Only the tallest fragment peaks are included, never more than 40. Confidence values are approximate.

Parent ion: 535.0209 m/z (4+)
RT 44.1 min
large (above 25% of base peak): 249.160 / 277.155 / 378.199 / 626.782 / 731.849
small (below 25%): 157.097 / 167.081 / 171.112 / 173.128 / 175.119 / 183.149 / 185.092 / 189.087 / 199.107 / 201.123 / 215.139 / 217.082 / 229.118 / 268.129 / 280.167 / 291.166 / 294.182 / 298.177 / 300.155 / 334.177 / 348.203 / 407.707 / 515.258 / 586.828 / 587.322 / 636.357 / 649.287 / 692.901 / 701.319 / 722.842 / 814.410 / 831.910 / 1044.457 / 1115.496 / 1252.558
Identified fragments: [(249.160, "a2"), (277.155, "b2"), (731.849, "y14++"), (626.782, "y12++"), (378.199, "b3"), (300.155, "internal LGE"), (201.123, "internal SL"), (701.319, "y7"), (1115.496, "y11"), (229.118, "internal DL"), (171.112, "internal LG"), (515.258, "y5"), (215.139, "internal LT"), (185.092, "internal PS"), (167.081, "internal PS-H2O"), (173.128, "internal SL-CO"), (1044.457, "y10"), (348.203, "internal PLH"), (199.107, "internal TP"), (814.410, "y8"), (1252.558, "y12"), (280.167, "internal PSL-H2O"), (157.097, "internal PS-CO"), (298.177, "internal PSL"), (831.910, "y16++"), (407.707, "y8++"), (722.842, "y14-H2O++"), (291.166, "y3")]
Best match: YLTPSLPLHADDLGEHSGSK (0.99)
PTMs: none | Monoisotopic mass: 2136.0487 Da | Explained intensity: 82% | Measured neutral mass: 2136.054 Da | Order not fixed by the main ion series: Y1-L2, S5-L6, P7-L8, G14-E15, H16-S17, G18-K20

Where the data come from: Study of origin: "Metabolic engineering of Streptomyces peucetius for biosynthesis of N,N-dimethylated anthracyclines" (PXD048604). Sample from Streptomyces peucetius subsp. caesius. The industrial Streptomyces peucetius strain G001 was engineered with aclarubicin and rhodomycin pathway genes and a dnrS deletion to produce N,N-dimethylated anthracyclines. Label-free quantitative proteomics of the engineered strain MAG304, grown in E1 medium and harvested after 2, 3 or 4 days, was used to check whether the P450 DoxA is abundant enough. Peptides were produced with trypsin as the protease. The measurements used Q Exactive HF as the mass spectrometer and HCD for fragmentation.